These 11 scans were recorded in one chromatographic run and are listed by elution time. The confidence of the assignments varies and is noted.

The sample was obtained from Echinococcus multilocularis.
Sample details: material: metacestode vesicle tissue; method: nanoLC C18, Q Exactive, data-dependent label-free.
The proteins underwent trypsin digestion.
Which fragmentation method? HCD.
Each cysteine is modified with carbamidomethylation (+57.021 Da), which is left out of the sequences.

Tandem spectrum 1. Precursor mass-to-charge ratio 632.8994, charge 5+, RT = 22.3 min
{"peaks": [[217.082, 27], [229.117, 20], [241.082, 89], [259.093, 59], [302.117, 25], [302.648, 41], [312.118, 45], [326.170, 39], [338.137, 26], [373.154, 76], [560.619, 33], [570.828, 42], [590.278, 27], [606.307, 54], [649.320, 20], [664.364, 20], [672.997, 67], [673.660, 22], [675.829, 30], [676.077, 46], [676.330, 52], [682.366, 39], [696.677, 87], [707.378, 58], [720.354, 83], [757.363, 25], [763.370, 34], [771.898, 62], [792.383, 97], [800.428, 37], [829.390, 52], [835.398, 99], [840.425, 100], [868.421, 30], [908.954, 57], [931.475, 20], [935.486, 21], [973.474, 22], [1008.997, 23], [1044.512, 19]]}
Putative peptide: EAEEPVESEAAAEHHESGEAIRPAEVTQR at M+2 [0.98]
Elemental formula: C130H204N40O52
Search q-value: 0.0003
Residues the ladder does not order: E1-P5, S17-E19, A20-R22, P23-R29
Ions assigned: {"ES internal": 217.082, "VE internal": 229.117, "EE-H2O internal": 241.082, "EE internal": 259.093, "b3-H2O": 312.118, "EPV internal": 326.170, "y15+++": 560.619, "y10++": 570.828, "y16+++": 606.307, "y17+++": 649.320, "y18+++": 672.997, "y19+++": 696.677, "y13++": 707.378, "y20+++": 720.354, "y21+++": 763.370, "y14++": 771.898, "y22+++": 792.383, "y7": 800.428, "y23+++": 835.398, "y15++": 840.425, "y24+++": 868.421, "y16++": 908.954, "y17++": 973.474, "y18++": 1008.997, "y19++": 1044.512}

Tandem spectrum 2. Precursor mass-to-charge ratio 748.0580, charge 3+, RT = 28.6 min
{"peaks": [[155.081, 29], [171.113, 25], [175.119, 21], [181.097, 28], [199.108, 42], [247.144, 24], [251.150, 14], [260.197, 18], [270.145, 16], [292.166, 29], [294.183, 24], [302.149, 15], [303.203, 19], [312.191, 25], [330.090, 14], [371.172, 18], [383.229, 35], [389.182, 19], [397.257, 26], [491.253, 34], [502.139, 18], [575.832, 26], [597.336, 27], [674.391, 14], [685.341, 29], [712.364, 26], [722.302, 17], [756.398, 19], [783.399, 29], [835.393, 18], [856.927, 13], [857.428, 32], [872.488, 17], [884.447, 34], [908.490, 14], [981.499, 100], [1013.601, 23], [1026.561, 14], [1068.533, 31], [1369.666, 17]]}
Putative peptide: YKPTIAPTPGFSPTADAEHLK at M+1 [0.99]
Elemental formula: C103H157N25O31
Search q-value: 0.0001
Residues the ladder does not order: Y1-K2, P3-A6, P7-T8, P9-G10, A17-E18, L20-K21
Ions assigned: {"PG internal": 155.081, "PT-CO internal": 171.113, "PT-H2O internal": 181.097, "PT internal": 199.108, "HL internal": 251.150, "y2": 260.197, "APT internal": 270.145, "b2": 292.166, "PTI-H2O internal": 294.183, "PGF internal": 302.149, "PTI internal": 312.191, "PTIA internal": 383.229, "PGFS internal": 389.182, "y3": 397.257, "y9++": 491.253, "y5": 597.336, "b6": 674.391, "y13++": 685.341, "y6": 712.364, "b15-H2O++": 756.398, "y7": 783.399, "b8": 872.488, "y8": 884.447, "y9": 981.499, "b10": 1026.561, "y10": 1068.533, "y13": 1369.666}

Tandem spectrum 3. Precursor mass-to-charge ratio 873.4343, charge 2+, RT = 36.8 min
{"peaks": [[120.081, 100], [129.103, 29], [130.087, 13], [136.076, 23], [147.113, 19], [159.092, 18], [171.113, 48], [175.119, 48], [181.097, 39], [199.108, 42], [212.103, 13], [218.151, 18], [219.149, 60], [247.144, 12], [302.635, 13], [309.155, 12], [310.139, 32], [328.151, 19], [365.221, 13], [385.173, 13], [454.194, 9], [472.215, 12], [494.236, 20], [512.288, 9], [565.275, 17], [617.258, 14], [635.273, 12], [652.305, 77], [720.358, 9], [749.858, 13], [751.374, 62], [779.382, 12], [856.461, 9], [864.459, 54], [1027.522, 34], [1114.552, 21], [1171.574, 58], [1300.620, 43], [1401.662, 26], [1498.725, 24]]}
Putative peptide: FVPTEGSYLVSAGFDR at M+1 [0.99]
Elemental formula: C80H117N19O25
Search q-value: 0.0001
Residues the ladder does not order: F1-V2, G13-D15
Ions assigned: {"immonium F": 120.081, "immonium Y": 136.076, "PT-CO internal": 171.113, "y1": 175.119, "PT-H2O internal": 181.097, "PT internal": 199.108, "a2": 219.149, "b2": 247.144, "PTE-H2O internal": 310.139, "PTE internal": 328.151, "PTEG internal": 385.173, "y4": 494.236, "y5": 565.275, "y6-NH3": 635.273, "y6": 652.305, "y14++": 749.858, "y7": 751.374, "y8": 864.459, "y9": 1027.522, "y10": 1114.552, "y11": 1171.574, "y12": 1300.620, "y13": 1401.662, "y14": 1498.725}

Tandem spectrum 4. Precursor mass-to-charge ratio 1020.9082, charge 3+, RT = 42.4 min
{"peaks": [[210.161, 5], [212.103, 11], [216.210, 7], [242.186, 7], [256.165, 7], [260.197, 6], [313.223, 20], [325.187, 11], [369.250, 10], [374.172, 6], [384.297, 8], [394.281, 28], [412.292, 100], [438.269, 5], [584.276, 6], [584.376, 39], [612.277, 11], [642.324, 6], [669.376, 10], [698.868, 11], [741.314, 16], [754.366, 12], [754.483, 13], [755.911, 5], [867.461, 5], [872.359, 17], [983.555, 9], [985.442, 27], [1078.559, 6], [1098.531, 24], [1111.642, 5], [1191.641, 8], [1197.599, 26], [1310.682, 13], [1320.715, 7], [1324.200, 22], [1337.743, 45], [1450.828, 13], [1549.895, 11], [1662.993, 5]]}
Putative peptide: ALKVPFETHEMLIVLPEKNDGLPNLLK at M+2 [0.90]
Elemental formula: C141H232N34O39S
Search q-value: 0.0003
Residues the ladder does not order: A1-K3, P5-M11, P16-E17, N19-D20, G21-L22, P23-L25, L26-K27
Ions assigned: {"PN internal": 212.103, "y2-H2O": 242.186, "y2": 260.197, "b3": 313.223, "LPN internal": 325.187, "PFE internal": 374.172, "a4": 384.297, "b4-H2O": 394.281, "b4": 412.292, "LPNL internal": 438.269, "y5": 584.376, "PFETH internal": 612.277, "b11++": 642.324, "y12++": 669.376, "b12++": 698.868, "y7": 754.483, "y9": 983.555, "y10": 1111.642, "y12-NH3": 1320.715, "y23++": 1324.200, "y12": 1337.743, "y13": 1450.828, "y14": 1549.895, "y15": 1662.993}

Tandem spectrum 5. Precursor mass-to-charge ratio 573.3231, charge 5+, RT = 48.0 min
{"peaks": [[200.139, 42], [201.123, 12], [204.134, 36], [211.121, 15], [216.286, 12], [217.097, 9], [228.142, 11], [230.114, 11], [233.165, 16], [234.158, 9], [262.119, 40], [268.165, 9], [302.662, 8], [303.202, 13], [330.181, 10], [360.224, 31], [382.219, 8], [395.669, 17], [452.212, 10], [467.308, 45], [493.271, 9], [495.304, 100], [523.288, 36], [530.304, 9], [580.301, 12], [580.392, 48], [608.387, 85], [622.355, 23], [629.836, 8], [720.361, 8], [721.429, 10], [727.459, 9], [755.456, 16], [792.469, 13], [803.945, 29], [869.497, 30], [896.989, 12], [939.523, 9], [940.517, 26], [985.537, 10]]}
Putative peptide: ARPGLIFNISSVGGLRHFFAVVYGVGK at M+1 [0.98]
Elemental formula: C135H209N37O32
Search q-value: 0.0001
Residues the ladder does not order: A1-R2, P3-G4, S11-V12, G13-F18, G26-K27
Ions assigned: {"IS internal": 201.123, "y2": 204.134, "b2-NH3": 211.121, "b2": 228.142, "FN internal": 262.119, "PGL internal": 268.165, "y3": 303.202, "y4": 360.224, "b4": 382.219, "a5": 467.308, "b5": 495.304, "y5": 523.288, "a6": 580.392, "b6": 608.387, "y6": 622.355, "y7": 721.429, "a7": 727.459, "b7": 755.456, "y8": 792.469, "y15++": 803.945, "b8": 869.497, "y17++": 896.989, "y9": 939.523, "y18++": 940.517}

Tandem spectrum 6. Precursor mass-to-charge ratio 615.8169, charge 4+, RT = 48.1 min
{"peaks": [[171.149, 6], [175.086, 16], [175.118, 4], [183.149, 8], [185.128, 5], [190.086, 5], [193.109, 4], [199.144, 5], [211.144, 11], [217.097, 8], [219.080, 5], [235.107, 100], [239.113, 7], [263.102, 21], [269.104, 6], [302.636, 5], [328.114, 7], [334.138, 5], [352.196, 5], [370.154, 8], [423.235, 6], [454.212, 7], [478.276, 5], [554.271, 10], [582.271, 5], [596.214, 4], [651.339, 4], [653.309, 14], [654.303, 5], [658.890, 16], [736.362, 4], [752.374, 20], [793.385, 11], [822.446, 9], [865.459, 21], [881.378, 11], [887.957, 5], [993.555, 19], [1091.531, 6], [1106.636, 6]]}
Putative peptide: DFALTHMPDDPLIKIVAQCFK at M+1 [0.99]
Elemental formula: C112H175N27O31S2
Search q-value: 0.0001
Residues the ladder does not order: D1-F2, L4-H6, P8-D10, P11-L12, C19-K21
Ions assigned: {"PL-CO internal": 183.149, "AL internal": 185.128, "PL internal": 211.144, "a2": 235.107, "TH internal": 239.113, "b2": 263.102, "HM internal": 269.104, "PDD internal": 328.114, "b3": 334.138, "LTH internal": 352.196, "THM internal": 370.154, "ALTH internal": 423.235, "y3": 454.212, "y4": 582.271, "y5": 653.309, "y11++": 658.890, "y6": 752.374, "y14++": 822.446, "y7": 865.459, "y15++": 887.957, "y8": 993.555, "y9": 1106.636}

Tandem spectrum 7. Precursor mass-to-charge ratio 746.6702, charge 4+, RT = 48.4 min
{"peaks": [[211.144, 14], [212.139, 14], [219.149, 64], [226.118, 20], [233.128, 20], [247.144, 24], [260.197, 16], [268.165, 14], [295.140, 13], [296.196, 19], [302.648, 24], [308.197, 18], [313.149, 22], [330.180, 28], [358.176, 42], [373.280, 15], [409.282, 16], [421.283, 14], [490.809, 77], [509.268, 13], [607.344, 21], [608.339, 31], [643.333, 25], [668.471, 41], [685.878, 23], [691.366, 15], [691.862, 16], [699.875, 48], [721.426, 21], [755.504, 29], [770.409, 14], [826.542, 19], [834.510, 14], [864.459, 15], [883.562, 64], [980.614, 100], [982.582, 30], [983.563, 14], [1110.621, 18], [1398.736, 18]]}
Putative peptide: FVPPLLADKYNLCLPPYPGASPVVLLK at M+2 [0.80]; else FVPPLLADKYN(deam)LCLPPYPGASPVVLLK at M+1 [0.10]
Ions assigned for the first candidate: {"PL internal": 211.144, "a2": 219.149, "PGA internal": 226.118, "b2": 247.144, "y2": 260.197, "PVV internal": 296.196, "PPL internal": 308.197, "PGAS internal": 313.149, "PPY internal": 358.176, "y3": 373.280, "PVVL internal": 409.282, "PPLL internal": 421.283, "y10++": 490.809, "PPLLAD internal": 607.344, "y6": 668.471, "y7": 755.504, "y8": 826.542, "y9": 883.562, "y10": 980.614}

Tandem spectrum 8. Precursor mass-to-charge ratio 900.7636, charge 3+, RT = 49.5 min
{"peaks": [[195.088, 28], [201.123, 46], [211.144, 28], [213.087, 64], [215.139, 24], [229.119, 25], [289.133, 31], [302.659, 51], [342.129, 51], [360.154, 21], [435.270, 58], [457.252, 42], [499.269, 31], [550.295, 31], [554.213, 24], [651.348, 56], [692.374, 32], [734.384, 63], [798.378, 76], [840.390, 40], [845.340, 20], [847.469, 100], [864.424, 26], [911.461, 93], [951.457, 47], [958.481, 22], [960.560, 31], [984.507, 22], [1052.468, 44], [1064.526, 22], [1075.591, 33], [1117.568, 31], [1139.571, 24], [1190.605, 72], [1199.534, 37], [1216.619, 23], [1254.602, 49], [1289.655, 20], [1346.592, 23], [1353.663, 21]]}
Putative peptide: CKPLPDEPDFFVDDIIM(ox)TDFLR at M+1 [0.99]
Elemental formula: C122H183N27O38S2
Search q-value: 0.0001
Residues the ladder does not order: C1-K2, P3-L4, P5-E7, P8-D9, D14-I15, F20-R22
Ions assigned: {"DI-CO internal": 201.123, "PL internal": 211.144, "PD internal": 213.087, "DI internal": 229.119, "b2": 289.133, "PDE internal": 342.129, "PDF internal": 360.154, "y3": 435.270, "b4": 499.269, "y4": 550.295, "y5": 651.348, "y6-CH4SO": 734.384, "y6": 798.378, "b7": 840.390, "y7-CH4SO": 847.469, "y7": 911.461, "b16++": 951.457, "b9": 1052.468, "y9": 1139.571, "y10-CH4SO": 1190.605, "b10": 1199.534, "y10": 1254.602, "b11": 1346.592, "y11": 1353.663}

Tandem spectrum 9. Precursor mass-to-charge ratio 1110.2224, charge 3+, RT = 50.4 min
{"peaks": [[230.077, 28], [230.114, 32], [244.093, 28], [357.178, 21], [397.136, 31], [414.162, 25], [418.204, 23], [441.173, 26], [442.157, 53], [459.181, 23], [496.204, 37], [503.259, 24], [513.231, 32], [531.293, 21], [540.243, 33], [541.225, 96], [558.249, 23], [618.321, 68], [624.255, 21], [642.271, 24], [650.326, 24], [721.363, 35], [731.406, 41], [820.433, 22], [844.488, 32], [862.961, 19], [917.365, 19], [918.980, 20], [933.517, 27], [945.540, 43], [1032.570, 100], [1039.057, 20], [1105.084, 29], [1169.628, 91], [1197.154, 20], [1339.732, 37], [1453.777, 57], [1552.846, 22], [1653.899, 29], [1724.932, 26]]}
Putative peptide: QTDNVTQ(deam)M(ox)AIDQLQATVNGLHSTLLSLNER at M+1 [0.50]; else QTDNVTQM(ox)AIDQLQATVNGLHSTLLSLNER at M+2 [0.35]
Ions assigned for the first candidate: {"DN internal": 230.077, "b2": 230.114, "DQ internal": 244.093, "IDQ internal": 357.178, "y3": 418.204, "b4-H2O": 441.173, "b4-NH3": 442.157, "b4": 459.181, "y4": 531.293, "b5-H2O": 540.243, "b5-NH3": 541.225, "b5": 558.249, "y5": 618.321, "b6-NH3": 642.271, "y6": 731.406, "y7": 844.488, "y16++": 862.961, "b8-H2O": 917.365, "y8": 945.540, "y9": 1032.570, "y19-NH3++": 1039.057, "y20++": 1105.084, "y10": 1169.628, "y22++": 1197.154, "y12": 1339.732, "y13": 1453.777, "y14": 1552.846, "y15": 1653.899, "y16": 1724.932}

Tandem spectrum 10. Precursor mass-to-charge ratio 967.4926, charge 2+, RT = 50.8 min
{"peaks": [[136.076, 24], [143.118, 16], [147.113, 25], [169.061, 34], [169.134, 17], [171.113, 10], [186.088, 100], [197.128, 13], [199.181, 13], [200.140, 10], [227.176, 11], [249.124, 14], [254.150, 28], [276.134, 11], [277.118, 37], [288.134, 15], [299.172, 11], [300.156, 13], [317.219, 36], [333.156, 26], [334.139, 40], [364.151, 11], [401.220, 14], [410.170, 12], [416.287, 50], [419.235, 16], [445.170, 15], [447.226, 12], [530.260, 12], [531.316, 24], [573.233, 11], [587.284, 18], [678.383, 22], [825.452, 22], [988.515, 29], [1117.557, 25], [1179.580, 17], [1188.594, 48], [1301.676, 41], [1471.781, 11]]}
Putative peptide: GQFEGILAEYFFDVGIK at M+1 [0.99]
Elemental formula: C93H133N19O26
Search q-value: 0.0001
Residues the ladder does not order: G1-Q2, G5-I6, G15-I16
Ions assigned: {"immonium Y": 136.076, "GI-CO internal": 143.118, "y1": 147.113, "b2-NH3": 169.061, "GI internal": 171.113, "b2": 186.088, "IL-CO internal": 199.181, "IL internal": 227.176, "FE-CO internal": 249.124, "QF internal": 276.134, "FE internal": 277.118, "EGI internal": 300.156, "y3": 317.219, "b3": 333.156, "FEG internal": 334.139, "AEY internal": 364.151, "FFD internal": 410.170, "y4": 416.287, "b4-NH3": 445.170, "FEGI internal": 447.226, "y5": 531.316, "YFFD internal": 573.233, "y6": 678.383, "y7": 825.452, "y8": 988.515, "y9": 1117.557, "y10": 1188.594, "y11": 1301.676, "y13": 1471.781}

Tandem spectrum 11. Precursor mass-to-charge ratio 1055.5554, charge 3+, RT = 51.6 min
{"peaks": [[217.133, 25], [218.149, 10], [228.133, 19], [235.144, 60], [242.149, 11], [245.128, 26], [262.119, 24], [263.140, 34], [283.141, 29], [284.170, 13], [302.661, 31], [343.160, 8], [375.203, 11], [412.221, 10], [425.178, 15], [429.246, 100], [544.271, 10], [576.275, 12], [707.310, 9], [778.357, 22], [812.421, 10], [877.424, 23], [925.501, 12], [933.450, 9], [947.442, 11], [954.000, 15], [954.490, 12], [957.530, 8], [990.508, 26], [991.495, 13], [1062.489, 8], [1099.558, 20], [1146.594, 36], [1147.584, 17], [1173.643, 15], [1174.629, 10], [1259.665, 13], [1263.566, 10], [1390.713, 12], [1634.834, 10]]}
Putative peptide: GNKPTNSIIFTELNPFMLGVIVAMYEHK at M+1 [0.90]
Elemental formula: C145H227N35O40S2
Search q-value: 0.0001
Residues the ladder does not order: G1-I8, F10-T11, E12-N14, P15-F16, G19-V20, Y25-E26, H27-K28
Ions assigned: {"b3-NH3": 283.141, "y2": 284.170, "y4": 576.275, "y5": 707.310, "y6": 778.357, "b8": 812.421, "y7": 877.424, "b9": 925.501, "y8": 990.508, "y10": 1146.594, "b11": 1173.643, "y11": 1259.665, "y12": 1390.713, "y14": 1634.834}